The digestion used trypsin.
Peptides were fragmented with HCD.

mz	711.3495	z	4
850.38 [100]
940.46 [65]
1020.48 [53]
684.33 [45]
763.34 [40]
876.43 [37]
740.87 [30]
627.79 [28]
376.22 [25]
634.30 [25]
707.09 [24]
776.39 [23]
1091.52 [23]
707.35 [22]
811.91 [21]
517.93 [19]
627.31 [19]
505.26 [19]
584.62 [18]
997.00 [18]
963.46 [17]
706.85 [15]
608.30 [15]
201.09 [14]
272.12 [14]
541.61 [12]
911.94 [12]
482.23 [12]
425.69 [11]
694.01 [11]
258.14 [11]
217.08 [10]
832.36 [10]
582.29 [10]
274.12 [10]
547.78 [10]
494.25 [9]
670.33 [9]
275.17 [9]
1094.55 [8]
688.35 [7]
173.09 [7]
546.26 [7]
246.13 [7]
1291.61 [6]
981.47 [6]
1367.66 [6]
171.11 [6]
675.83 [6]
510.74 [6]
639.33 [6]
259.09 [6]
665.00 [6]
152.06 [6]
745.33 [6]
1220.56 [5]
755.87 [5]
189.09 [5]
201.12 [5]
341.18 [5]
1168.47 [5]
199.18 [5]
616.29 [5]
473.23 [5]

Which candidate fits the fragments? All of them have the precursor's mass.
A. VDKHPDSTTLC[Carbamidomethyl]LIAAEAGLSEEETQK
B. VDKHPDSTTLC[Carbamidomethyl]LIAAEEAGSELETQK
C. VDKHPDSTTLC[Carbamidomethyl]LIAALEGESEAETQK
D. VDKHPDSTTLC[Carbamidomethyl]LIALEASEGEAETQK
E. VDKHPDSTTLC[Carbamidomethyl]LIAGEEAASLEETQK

The answer is A, VDKHPDSTTLC[Carbamidomethyl]LIAAEAGLSEEETQK. Ion types: b and y; matched: 35 for A, 22 for B, 17 for C, 14 for D and 16 for E.

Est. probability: 99%
Annotated peaks: 171.11 is internal-GL, 173.09 is internal-AE-CO, 189.09 is internal-ST, 201.09 is internal-AE, 201.12 is internal-LS, 217.08 is internal-SE, 246.13 is internal-LC[Carbamidomethyl]-CO, 258.14 is y(2)-NH3, 259.09 is internal-EE, 272.12 is internal-AAE, 274.12 is internal-LC[Carbamidomethyl], 275.17 is y(2), 376.22 is y(3), 425.69 is y(7) 2+, 473.23 is y(8)-H2O 2+, 482.23 is y(8) 2+, 494.25 is b(13) 3+, 505.26 is y(4), 510.74 is y(9) 2+, 517.93 is b(14) 3+, 541.61 is b(15) 3+, 546.26 is y(10) 2+, 547.78 is b(10) 2+, 584.62 is b(16) 3+, 608.30 is b(17) 3+, 616.29 is y(5)-H2O, 627.31 is b(18) 3+, 627.79 is b(11) 2+, 634.30 is y(5), 665.00 is b(19) 3+, 684.33 is b(12) 2+, 694.01 is b(20) 3+, 706.85 is precursor-H2O 4+, 707.09 is precursor-NH3 4+, 707.35 is precursor-NH3 4+ M+1, 740.87 is b(13) 2+, 745.33 is y(6)-H2O, 763.34 is y(6), 776.39 is b(14) 2+, 811.91 is b(15) 2+, 832.36 is y(7)-H2O, 850.38 is y(7), 876.43 is b(16) 2+, 911.94 is b(17) 2+, 940.46 is b(18) 2+, 963.46 is y(8), 981.47 is b(9), 997.00 is b(19) 2+, 1020.48 is y(9), 1091.52 is y(10), 1094.55 is b(10), 1220.56 is y(11), 1367.66 is b(12)